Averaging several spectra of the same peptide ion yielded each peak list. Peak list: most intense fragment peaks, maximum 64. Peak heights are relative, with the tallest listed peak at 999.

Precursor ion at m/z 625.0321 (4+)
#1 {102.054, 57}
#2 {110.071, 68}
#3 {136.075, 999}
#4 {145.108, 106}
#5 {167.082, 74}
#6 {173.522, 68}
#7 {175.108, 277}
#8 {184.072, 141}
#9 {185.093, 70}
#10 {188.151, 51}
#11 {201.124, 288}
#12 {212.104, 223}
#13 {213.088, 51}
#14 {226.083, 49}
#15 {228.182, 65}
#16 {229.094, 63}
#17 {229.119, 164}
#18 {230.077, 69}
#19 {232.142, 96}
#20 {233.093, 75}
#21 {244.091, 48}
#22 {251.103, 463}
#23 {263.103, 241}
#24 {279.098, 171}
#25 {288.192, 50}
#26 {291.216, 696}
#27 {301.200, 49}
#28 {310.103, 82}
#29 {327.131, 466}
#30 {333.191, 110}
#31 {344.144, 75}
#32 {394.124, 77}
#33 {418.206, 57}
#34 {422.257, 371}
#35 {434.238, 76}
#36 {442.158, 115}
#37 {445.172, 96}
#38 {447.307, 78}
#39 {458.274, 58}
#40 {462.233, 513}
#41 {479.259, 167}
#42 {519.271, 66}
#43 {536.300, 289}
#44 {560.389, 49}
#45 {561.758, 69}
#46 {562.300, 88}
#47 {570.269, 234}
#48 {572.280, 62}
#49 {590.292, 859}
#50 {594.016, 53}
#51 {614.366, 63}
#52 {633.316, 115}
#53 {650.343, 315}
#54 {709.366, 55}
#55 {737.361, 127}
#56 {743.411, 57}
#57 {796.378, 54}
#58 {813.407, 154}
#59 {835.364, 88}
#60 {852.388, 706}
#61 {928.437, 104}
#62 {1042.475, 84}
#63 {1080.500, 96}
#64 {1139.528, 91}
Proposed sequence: (itraq4)-STEQFDIDYDPNDYNNMK(itraq4)
Confidence: 0.99
PTMs: an iTRAQ 4-plex tag on the N-terminus and an iTRAQ 4-plex tag on K18; Molecular formula: C102[13C]6H157N25[15N]2O39S; Bond coverage: 15 of 17; Residues whose order the peaks leave open: I7-D8, Y9-D10
Peak labels:
136.075  immonium Y
590.292  b4
852.388  b6
291.216  y1
462.233  b3
327.131  DPN internal
251.103  DY-CO internal
422.257  y2
650.343  y4
536.300  y3
201.124  DI-CO internal
263.103  FD internal
570.269  y8^2+
212.104  PN internal
279.098  DY internal
229.119  DI internal
813.407  y5
737.361  b5
633.316  y4-NH3
442.158  DPND internal
333.191  b2
145.108  whole tag
928.437  y6
232.142  b1
1080.500  b8
1139.528  y8
835.364  b6-NH3
562.300  a4
1042.475  y7
394.124  DYD internal
434.238  a3
344.144  DID internal
185.093  DP-CO internal
230.077  ND internal
561.758  y8-NH3^2+
519.271  y3-NH3
229.094  NN internal
572.280  b4-H2O
102.054  immonium E
709.366  a5
796.378  y5-NH3
213.088  DP internal

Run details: The material is from Plasmodium falciparum. Fragmentation = HCD.